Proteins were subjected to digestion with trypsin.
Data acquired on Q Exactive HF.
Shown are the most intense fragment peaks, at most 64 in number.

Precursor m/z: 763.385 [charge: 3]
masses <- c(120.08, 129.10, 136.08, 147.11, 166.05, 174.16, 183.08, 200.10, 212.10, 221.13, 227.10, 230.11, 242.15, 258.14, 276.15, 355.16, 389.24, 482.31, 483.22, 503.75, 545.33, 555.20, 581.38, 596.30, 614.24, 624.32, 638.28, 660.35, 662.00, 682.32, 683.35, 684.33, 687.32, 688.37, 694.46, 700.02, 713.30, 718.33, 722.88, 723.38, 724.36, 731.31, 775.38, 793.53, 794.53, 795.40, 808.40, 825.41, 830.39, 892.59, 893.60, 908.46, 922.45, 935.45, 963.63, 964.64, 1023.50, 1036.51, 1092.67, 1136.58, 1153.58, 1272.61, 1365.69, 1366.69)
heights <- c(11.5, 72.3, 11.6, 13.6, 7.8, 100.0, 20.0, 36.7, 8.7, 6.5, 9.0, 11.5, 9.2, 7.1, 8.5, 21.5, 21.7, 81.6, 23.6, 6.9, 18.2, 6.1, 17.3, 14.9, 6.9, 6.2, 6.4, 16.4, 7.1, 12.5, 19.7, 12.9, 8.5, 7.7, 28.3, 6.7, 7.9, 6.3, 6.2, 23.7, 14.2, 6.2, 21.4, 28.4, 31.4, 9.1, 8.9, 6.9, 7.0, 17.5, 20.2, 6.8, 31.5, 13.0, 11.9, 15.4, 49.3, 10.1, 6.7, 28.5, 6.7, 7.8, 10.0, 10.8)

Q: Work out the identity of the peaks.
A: y1 at 147.11 | y2 at 276.15 | y3 at 389.24 | y5 at 545.33 | y6 at 660.35 | y7 at 775.38 | y8 at 922.45 | y9 at 1023.50 | y10 at 1136.58 | y12 at 1365.69 | y12++ at 683.35 | b2 at 200.10 | b6 at 682.32 | b7 at 795.40 | b12 at 1366.69 | y1-H2O at 129.10 | y2-H2O at 258.14 | y18-NH3++ at 1036.51 | b2-NH3 at 183.08 | int. QPE at 355.16 | int. QPEQ at 483.22 | int. PEQQL at 596.30 | int. PEQQLQ at 724.36 | immonium F at 120.08

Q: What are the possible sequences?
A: AQPEQQLQTQLTFDDGVIEK
Posterior probability: 0.99
Probably co-isolated: ASGTDEAVVLVPPIR, charge 2, m/z 762.43; its peaks: y4 at 482.31 | y5 at 581.38 | y6 at 694.46 | b8 at 731.31 | y7 at 793.53 | b9 at 830.39 | y8 at 892.59 | y9 at 963.63 | y10 at 1092.67